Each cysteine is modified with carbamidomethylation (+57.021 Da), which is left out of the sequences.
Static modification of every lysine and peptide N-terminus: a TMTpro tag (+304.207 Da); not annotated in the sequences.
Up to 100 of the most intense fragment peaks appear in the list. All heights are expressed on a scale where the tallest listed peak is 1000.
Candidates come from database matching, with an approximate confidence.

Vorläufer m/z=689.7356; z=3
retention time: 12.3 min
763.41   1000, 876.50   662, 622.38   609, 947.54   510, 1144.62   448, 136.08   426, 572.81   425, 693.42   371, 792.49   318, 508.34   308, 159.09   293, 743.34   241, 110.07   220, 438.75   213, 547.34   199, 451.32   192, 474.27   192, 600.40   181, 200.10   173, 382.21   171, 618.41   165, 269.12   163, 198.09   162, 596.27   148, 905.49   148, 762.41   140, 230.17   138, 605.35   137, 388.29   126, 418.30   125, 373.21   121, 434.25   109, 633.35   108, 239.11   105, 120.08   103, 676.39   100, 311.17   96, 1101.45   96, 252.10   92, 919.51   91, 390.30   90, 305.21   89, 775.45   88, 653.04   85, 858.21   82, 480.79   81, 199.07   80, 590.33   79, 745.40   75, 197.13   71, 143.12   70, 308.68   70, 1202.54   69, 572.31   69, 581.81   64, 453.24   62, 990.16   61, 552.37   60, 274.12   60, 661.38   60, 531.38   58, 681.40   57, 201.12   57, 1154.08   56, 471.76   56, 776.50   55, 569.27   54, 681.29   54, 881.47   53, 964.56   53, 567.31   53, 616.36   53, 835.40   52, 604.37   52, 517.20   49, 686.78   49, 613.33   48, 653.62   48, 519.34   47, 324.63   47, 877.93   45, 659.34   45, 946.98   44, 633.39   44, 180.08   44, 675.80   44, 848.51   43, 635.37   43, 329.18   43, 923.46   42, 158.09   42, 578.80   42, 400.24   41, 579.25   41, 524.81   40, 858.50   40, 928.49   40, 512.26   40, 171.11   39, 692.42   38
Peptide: ELSEIAQSIVANGK [99%]
Modifications: only the fixed ones | Formula: C78[13C]14H157N19[15N]4O29 | Matched intensity: 46% | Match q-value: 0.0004 | Source protein: Fructose-bisphosphate aldolase B (ALDOB, P05062) | Stretches of unproven order: S3-E4, Q7-I9
Matched peaks: 143.12 int. VA-CO | 171.11 int. VA | 200.10 int. AQ | 201.12 int. LS | 305.21 whole tag | 311.17 int. QSI-H2O | 329.18 int. QSI | 434.25 b1+ | 451.32 y1+ | 508.34 y2+ | 519.34 a2+ | 547.34 b2+ | 604.37 y3-H2O+ | 605.35 y3-NH3+ | 616.36 b3-H2O+ | 622.38 y3+ | 676.39 y4-NH3+ | 693.42 y4+ | 745.40 b4-H2O+ | 763.41 b4+ | 775.45 y5-NH3+ | 792.49 y5+ | 848.51 a5+ | 858.50 b5-H2O+ | 876.50 b5+ | 947.54 b6+ | 1144.62 b8-H2O+
Another precursor seems to contribute: LISWYDNEFGYSNR, charge 3, m/z 690.01; its peaks: 531.38 b2+ | 596.27 y5+ | 618.41 b3+ | 743.34 y6+ | 1101.45 y9+

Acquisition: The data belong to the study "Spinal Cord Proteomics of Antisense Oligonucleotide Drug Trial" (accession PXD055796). The analysed material came from Homo sapiens. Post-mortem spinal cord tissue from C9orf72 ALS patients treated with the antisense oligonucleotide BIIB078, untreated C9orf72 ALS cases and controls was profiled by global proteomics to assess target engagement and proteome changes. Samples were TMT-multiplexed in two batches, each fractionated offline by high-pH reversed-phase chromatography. Sample details: run type: fraction series; material: spinal cord tissue; extract: high-pH reversed-phase peptide fraction; fraction: 05. Digestion protease: trypsin. Tandem mass spectra were obtained on Orbitrap Astral by means of HCD fragmentation.